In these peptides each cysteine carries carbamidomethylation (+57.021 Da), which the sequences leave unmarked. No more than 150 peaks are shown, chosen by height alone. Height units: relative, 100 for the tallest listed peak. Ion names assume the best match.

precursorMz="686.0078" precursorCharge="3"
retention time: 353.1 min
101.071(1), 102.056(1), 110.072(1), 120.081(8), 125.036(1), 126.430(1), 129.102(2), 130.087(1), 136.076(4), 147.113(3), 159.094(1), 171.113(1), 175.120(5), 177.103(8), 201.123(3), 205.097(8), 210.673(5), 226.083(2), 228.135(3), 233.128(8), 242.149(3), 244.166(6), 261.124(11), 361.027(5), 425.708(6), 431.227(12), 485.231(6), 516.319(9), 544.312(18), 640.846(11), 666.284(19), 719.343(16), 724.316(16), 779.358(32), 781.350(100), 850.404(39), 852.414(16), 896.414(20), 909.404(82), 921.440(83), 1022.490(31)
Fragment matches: y(1) 175.120; y(5) 724.316; y(6) 781.350; y(7) 909.404; y(8) 1022.490; b(7) 666.284; b(8) 779.358; b(9) 850.404; b(9)++ 425.708; b(10) 921.440; internal LQ 242.149; imm. Q 101.071; imm. E 102.056; imm. H 110.072; imm. W 159.094
Assignment: AADHEAAIAALLQGMMTWR
Assignment confidence: 0.99
Other possibilities: none
Mods: none
Molecular formula: C89H142N26O26S2
Monoisotopic mass: 2055.0030 Da
Precursor error: -0.7 ppm
Bonds covered: 9 of 18
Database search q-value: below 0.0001
Protein: Protein FAM98A (BN1205_014670, A0A125YK93)
Residues whose order the peaks leave open: A1-A7, M15-W18

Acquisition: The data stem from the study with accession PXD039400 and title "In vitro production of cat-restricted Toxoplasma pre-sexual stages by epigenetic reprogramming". Species in the dataset: Homo sapiens and Toxoplasma gondii RH. Experimental condition: strain: RH AP2XII-1 mAID / AP2XI-2 mAID; material: infected human foreskin fibroblast cells; genotype: AP2XII-1 and AP2XI-2 conditional double knockdown (auxin-inducible degron); treatment: indole-3-acetic acid (AP2 depletion); time: 48 h; medium: DMEM with 10% fetal bovine serum. Digestion enzyme: trypsin. Data were collected on Q Exactive HF.